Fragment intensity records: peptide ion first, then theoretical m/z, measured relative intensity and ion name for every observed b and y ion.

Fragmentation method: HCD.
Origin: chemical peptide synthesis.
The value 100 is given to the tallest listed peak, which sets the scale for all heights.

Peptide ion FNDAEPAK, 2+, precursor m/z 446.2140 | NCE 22
147.113 9 y1
218.150 2 y2
262.119 43 b2
315.203 40 y3
372.680 3 y7(2+)
377.146 14 b3
444.245 16 y4
448.183 3 b4
515.282 23 y5
577.225 5 b5
630.309 100 y6
744.352 54 y7

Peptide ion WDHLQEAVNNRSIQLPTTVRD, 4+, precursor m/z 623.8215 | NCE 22
134.045 15 y1
344.685 94 y6(2+)
401.227 9 y7(2+)
440.701 9 b7(2+)
484.232 3 b12(3+)
490.235 12 b8(2+)
561.976 9 y15(3+)
564.613 38 b14(3+)
591.310 15 y5
602.308 9 b15(3+)
688.362 100 y6
725.845 6 b12(2+)
757.408 18 y13(2+)
782.387 26 b13(2+)
801.446 9 y7
806.942 6 y14(2+)
842.460 18 y15(2+)
846.416 88 b14(2+)
880.395 6 b7
902.958 41 b15(2+)

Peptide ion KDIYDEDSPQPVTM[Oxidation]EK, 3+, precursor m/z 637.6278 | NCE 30
244.129 2 b2
276.155 1 y2
357.213 5 b3
360.683 24 y6(2+)
423.191 3 y3
473.239 14 y8(2+)
483.706 2 b8(2+)
516.755 1 y9(2+)
520.277 5 b4
524.238 12 y4
532.233 2 b9(2+)
574.269 3 y10(2+)
623.307 6 y5
635.304 7 b5
720.360 100 y6
764.346 6 b6
848.418 1 y7
879.373 15 b7
945.471 5 y8
966.405 44 b8
1063.458 2 b9
1191.516 7 b10

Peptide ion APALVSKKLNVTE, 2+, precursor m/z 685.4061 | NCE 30
148.060 22 y1
169.097 90 b2
240.134 100 b3
249.108 56 y2
348.177 7 y3
353.218 83 b4
452.287 45 b5
462.219 6 y4
509.301 8 y9(2+)
511.821 11 b10(2+)
539.319 9 b6
561.356 52 b11(2+)
565.843 23 y10(2+)
575.304 4 y5
601.361 20 y11(2+)
611.880 41 b12(2+)
649.888 76 y12(2+)
667.414 15 b7
703.398 23 y6
795.509 7 b8
831.493 17 y7
908.593 12 b9
918.525 89 y8
1017.594 71 y9
1022.636 8 b10
1121.704 14 b11
1130.678 18 y10
1201.715 26 y11

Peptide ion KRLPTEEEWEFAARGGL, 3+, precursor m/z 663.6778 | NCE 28
132.102 18 y1
346.198 11 y7(2+)
427.740 10 b7(2+)
473.283 31 y5
492.261 36 b8(2+)
544.320 53 y6
585.301 31 b9(2+)
649.822 56 b10(2+)
691.389 100 y7
723.357 12 b11(2+)
820.431 70 y8
854.473 11 b7
983.516 31 b8
1006.510 22 y9
1169.595 9 b9

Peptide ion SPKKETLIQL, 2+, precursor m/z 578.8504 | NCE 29
132.102 7 y1
185.092 9 b2
260.160 56 y2
313.187 6 b3
373.245 8 y3
392.732 11 b7(2+)
441.282 5 b4
449.274 30 b8(2+)
486.329 1 y4
486.808 6 y8(2+)
513.303 65 b9(2+)
535.334 8 y9(2+)
671.372 9 b6
784.456 45 b7
844.514 6 y7
897.540 100 b8
972.609 7 y8
1025.599 5 b9

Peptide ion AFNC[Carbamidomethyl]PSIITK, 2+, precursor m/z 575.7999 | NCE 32
147.113 18 y1
219.113 26 b2
248.160 20 y2
329.710 2 y6(2+)
333.156 13 b3
361.245 16 y3
409.726 7 y7(2+)
466.747 3 y8(2+)
474.329 6 y4
493.186 7 b4
540.281 4 y9(2+)
561.361 8 y5
658.413 100 y6
818.444 29 y7
932.487 48 y8